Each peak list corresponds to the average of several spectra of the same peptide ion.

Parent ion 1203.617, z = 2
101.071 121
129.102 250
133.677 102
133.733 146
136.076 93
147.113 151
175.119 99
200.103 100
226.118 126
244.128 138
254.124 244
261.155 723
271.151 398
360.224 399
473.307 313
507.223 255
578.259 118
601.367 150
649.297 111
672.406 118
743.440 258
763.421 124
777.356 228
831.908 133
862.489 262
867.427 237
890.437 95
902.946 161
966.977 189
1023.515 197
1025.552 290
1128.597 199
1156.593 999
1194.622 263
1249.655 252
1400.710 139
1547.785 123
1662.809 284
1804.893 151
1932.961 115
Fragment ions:
  101.071 immonium Q
  129.102 y1-H2O+
  136.076 immonium Y
  147.113 y1+
  200.103 int AQ
  226.118 int PQ
  244.128 y2-H2O+
  254.124 b2-NH3+
  271.151 b2+
  507.223 int PFFD
  578.259 int PFFDA
  649.297 int PFFDAA
  763.421 b7+
  831.908 b14++
  862.489 b8+
  867.427 b15++
  902.946 b16++
  966.977 b17++
  1023.515 b18++
  1025.552 b9+
  1128.597 a10+
  1156.593 b10+
  1194.622 precursor-H2O++
  1400.710 b12+
  1547.785 b13+
  1662.809 b14+
  1804.893 b16+
Call: NRPPQGLVYMPFFDAAQLVN(+0.98)K
Match probability: 0.95
Modified residues: deamidation on N20; Monoisotopic mass: 2405.2202 Da; Share of listed intensity explained: 66%; Bonds covered: 13 of 20; From protein: Periplasmic nitrate reductase (napA, P33937); Position in protein: 783-803; Order not fixed by the main ion series: N1-R2, P3-L7, P11-F12, V19-N20

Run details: Derived from Escherichia coli. Fragmentation: HCD.